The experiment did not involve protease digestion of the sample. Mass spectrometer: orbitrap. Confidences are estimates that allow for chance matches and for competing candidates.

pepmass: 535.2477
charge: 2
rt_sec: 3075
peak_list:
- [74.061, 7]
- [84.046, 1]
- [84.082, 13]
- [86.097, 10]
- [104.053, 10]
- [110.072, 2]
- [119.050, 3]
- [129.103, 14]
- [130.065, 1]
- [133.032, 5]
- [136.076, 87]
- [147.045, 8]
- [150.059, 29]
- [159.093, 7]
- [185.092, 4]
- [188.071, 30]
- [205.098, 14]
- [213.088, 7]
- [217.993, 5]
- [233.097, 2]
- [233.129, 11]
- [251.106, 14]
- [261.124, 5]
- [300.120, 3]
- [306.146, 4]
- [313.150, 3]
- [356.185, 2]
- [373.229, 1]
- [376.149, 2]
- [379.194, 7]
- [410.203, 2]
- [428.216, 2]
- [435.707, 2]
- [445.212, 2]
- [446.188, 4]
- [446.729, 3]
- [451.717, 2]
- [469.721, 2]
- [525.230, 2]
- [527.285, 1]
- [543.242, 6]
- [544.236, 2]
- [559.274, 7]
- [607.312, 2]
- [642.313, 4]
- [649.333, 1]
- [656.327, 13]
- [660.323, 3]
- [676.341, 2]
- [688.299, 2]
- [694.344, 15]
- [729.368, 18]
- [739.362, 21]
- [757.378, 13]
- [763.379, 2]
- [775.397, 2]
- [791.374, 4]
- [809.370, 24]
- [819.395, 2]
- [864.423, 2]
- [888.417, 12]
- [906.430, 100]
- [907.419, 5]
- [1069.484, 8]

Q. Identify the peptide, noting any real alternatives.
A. YPDSKDLTM, 99%

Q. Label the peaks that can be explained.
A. 74.061 imm. T | 84.082 imm. K-NH3 | 86.097 imm. L/I | 104.053 imm. M | 136.076 imm. Y | 150.059 y1 | 185.092 int(PD-CO) | 213.088 int(PD) | 233.097 y2-H2O | 233.129 a2 | 251.106 y2 | 261.124 b2 | 300.120 int(PDS) | 376.149 b3 | 410.203 b7++ | 428.216 int(PDSK) | 446.188 int(DSKD) | 451.717 b8-H2O++ | 543.242 int(PDSKD) | 607.312 y5 | 656.327 int(PDSKDL) | 676.341 y6-H2O | 688.299 b6-H2O | 694.344 y6 | 809.370 y7 | 819.395 b7 | 888.417 y8-H2O | 906.430 y8 | 1069.484 parent

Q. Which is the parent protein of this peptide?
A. Dual specificity tyrosine-phosphorylation-regulated kinase 4 (DYRK4, Q9NR20), residues 356 to 364.

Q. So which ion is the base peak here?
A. The ion at m/z 906.430 is y8, corresponding to the last 8 residues (PDSKDLTM), charge 1+.

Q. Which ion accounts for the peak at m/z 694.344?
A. That peak, m/z 694.344, is y6: the last 6 residues (SKDLTM), charge 1+.

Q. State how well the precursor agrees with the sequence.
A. Error in ppm: +1.0 (calculated m/z 535.2472).